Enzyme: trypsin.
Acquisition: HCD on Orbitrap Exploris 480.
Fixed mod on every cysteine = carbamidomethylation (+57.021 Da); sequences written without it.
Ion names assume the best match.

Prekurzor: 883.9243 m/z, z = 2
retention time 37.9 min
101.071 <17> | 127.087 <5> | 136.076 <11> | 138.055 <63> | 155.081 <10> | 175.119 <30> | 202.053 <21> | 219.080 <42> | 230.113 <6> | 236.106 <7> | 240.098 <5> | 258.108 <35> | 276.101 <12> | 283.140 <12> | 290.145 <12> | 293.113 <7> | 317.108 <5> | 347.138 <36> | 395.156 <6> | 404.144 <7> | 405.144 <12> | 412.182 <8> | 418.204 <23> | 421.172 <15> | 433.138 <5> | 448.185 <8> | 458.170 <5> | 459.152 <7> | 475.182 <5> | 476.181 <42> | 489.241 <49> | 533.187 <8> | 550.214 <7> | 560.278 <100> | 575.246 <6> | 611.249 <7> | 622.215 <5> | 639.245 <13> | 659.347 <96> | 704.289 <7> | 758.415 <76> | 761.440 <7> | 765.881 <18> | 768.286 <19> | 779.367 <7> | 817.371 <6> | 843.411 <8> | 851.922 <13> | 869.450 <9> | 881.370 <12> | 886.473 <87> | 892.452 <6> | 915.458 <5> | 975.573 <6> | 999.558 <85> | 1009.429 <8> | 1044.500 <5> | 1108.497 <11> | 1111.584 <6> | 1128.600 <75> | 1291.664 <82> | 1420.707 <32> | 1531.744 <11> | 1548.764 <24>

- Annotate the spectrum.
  {"175.119": "y1", "290.145": "y2", "418.204": "y3", "489.241": "y4", "560.278": "y5", "659.347": "y6", "758.415": "y7", "886.473": "y8", "999.558": "y9", "1128.600": "y10", "1291.664": "y11", "1420.707": "y12", "1548.764": "y13", "219.080": "b2", "347.138": "b3", "476.181": "b4", "639.245": "b5", "768.286": "b6", "881.370": "b7", "1009.429": "b8", "1108.497": "b9", "869.450": "y8-NH3", "1531.744": "y13-NH3", "765.881": "y13-H2O++", "155.081": "b2-CH4SO", "283.140": "b3-CH4SO", "412.182": "b4-CH4SO", "458.170": "b4-H2O", "459.152": "b4-NH3", "575.246": "b5-CH4SO", "622.215": "b5-NH3", "704.289": "b6-CH4SO", "817.371": "b7-CH4SO", "1044.500": "b9-CH4SO", "448.185": "a4", "611.249": "a5", "851.922": "parent-CH4SO++", "230.113": "int(QE-CO)", "240.098": "int(QE-H2O)", "258.108": "int(QE)", "276.101": "int(M[Oxidation]Q)", "293.113": "int(EY)", "405.144": "int(M[Oxidation]QE)", "421.172": "int(QEY)", "550.214": "int(QEYE)", "101.071": "immonium Q", "136.076": "immonium Y"}

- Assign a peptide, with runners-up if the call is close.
  * AM[Oxidation]QEYELQVVAAQDR: confident

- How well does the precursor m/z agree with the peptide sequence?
  Calculated m/z 883.9225 implies an error of +2.0 ppm.

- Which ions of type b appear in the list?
  b2, b3, b4, b5, b6, b7, b8 and b9.

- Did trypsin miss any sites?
  None.